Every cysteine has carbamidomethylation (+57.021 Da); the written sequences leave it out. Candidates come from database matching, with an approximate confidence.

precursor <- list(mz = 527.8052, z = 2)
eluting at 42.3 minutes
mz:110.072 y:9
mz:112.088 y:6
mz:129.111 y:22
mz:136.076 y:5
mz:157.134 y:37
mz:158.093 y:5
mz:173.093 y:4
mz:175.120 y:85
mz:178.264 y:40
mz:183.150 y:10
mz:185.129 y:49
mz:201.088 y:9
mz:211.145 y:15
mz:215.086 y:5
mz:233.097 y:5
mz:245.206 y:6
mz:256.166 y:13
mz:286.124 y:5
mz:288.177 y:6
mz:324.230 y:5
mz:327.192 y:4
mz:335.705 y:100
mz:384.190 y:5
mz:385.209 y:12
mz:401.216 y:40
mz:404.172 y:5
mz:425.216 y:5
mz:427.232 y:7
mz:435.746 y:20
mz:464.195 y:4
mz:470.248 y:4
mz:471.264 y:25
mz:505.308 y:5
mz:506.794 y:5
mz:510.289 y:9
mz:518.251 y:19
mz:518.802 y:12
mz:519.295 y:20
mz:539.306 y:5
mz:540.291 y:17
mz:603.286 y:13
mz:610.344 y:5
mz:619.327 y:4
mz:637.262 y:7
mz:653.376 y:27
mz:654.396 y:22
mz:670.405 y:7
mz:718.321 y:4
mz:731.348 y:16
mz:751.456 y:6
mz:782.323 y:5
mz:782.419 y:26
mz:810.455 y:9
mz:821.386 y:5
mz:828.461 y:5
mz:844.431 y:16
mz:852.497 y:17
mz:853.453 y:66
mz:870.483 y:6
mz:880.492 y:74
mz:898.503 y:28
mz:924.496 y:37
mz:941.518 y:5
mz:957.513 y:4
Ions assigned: y1 +R at 175.120, y3 +PE at 401.216, y5 +LR at 670.405, y5++ at 335.705, y7 +AE at 870.483, y7++ at 435.746, y8 +A at 941.518, y8++ at 471.264, b2 +LA at 185.129, b3 +A at 256.166, b4 +E at 385.209, b6 +LR at 654.396, b7 +P at 751.456, b8 +E at 880.492, y1-NH3 at 158.093, y3-NH3 at 384.190, y4-H2O at 539.306, y4-NH3 at 540.291, y5-NH3 at 653.376, y5-NH3++ at 327.192, y6-NH3 at 782.419, y7-NH3 at 853.453, y7-NH3++ at 427.232, y8-NH3 at 924.496, a2 at 157.134, a8 at 852.497, parent-H2O++ at 518.802, parent-NH3++ at 519.295, int AE-CO at 173.093, int AE at 201.088, imm. R-NH3 at 112.088
Shortlist: {"LAAELRPER": "99%"}
Mods: none | Error: +2.6 ppm | Bonds covered: 7 of 8 | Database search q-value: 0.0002 | Residues whose order the peaks leave open: L5-R6

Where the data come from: Sample species: Rhizobium etli CFN 42. The sample: strain: CFN42; material: bacteroids from root nodules; setting: symbiosis with Phaseolus vulgaris; time: 18 days post-inoculation. Proteolysis: trypsin. The spectra come from LTQ, and fragmentation was by HCD.